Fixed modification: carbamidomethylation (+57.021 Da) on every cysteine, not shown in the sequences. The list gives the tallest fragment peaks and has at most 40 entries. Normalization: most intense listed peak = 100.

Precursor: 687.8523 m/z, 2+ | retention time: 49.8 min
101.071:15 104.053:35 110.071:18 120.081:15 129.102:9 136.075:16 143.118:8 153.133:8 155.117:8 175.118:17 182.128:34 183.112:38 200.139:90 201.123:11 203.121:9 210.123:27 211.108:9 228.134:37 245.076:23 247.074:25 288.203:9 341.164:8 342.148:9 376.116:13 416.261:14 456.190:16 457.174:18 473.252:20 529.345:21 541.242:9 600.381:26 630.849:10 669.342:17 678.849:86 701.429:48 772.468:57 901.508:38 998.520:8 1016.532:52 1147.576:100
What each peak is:
101.071  a1
104.053  M immonium
175.118  y1
200.139  a2
210.123  b2-H2O
211.108  b2-NH3
228.134  b2
245.076  DE internal
247.074  MD internal
288.203  y2
341.164  b3-H2O
342.148  b3-NH3
376.116  MDE internal
416.261  y3
456.190  b4-H2O
457.174  b4-NH3
529.345  y4
600.381  y5
678.849  parent-H2O 2+
701.429  y6
772.468  y7
901.508  y8
998.520  y9-H2O
1016.532  y9
1147.576  y10
Rank 1: QVMDEATALQLR (confident, 99%)
Modifications: none
Bond coverage: 10 of 11
From protein: Plectin (PLEC, Q15149)
Location: 4038-4049
Organism: Homo sapiens
Residues the ladder does not order: Q1-V2

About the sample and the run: Sample: Homo sapiens. Lysis, acetone precipitation, two-step trypsin digestion, high-pH fractionation into 8 fractions, nano-LC (3 h gradient, C18) on an Orbitrap mass spectrometer, MaxQuant SILAC quantification. Experimental condition: run type: fraction series; material: primary fibroblasts, quiescent; genotype: mixed 1:1: Atg5 knockout and wild type with vector; method: SILAC 13C6 Arg/Lys heavy (wild type) vs light (Atg5-/-), high-pH fractionation, Q Exactive; silac mix: heavy wild type plus vector, light Atg5-/-; fraction: fraction 3. Fragmentation method: HCD.